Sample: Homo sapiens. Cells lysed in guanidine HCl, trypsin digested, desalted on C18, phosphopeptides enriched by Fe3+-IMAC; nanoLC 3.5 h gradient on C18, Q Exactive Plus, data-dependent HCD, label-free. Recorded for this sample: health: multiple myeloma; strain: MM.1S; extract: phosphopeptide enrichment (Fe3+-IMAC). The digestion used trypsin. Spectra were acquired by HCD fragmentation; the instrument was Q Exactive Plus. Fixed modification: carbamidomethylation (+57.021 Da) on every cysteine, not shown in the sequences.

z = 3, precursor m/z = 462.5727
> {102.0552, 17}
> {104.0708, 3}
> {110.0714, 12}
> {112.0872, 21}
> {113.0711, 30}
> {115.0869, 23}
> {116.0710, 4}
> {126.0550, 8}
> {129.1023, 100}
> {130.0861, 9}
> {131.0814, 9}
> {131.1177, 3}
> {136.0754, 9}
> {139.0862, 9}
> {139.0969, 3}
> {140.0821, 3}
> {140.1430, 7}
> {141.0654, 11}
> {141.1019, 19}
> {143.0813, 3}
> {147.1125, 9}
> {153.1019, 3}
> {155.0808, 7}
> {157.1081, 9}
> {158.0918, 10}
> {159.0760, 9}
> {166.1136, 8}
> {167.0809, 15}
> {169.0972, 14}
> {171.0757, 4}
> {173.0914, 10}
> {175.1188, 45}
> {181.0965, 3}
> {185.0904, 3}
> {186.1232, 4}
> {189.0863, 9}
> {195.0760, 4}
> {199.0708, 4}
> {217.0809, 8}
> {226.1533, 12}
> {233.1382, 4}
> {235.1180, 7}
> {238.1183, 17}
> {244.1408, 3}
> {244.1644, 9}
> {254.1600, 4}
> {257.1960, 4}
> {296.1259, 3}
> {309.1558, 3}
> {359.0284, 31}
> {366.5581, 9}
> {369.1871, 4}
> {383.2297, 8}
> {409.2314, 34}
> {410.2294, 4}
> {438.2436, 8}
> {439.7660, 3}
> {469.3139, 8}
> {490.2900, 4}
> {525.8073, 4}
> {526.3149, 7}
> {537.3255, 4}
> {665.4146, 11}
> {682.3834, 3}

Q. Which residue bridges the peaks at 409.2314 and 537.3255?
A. The residue mass of lysine (K) is 128.0950, which matches the gap of 128.0941.

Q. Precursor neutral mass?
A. 1384.696 Da, obtained as 3 × (m/z − 1.00728).

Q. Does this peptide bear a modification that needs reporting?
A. Yes (phosphorylation on S1).

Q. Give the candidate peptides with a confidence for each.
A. S[+79.9663]APATGGVKKPHR (0.99)

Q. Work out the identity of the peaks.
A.
110.07,imm H
112.09,imm R-17
141.07,b2-98
157.11,y1-18
158.09,y1-17
175.12,y1
238.12,b3-98
309.16,b4-98
409.23,y3
439.77,y8^2
490.29,y9^2
525.81,y10^2
537.33,y4
665.41,y5

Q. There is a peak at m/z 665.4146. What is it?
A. m/z 665.4146 is labelled y5, which refers to the last 5 residues (KKPHR), charge 1+.

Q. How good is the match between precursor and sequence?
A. -1.0 ppm, based on a calculated m/z of 462.5732.

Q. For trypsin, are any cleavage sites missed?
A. 1: after K9.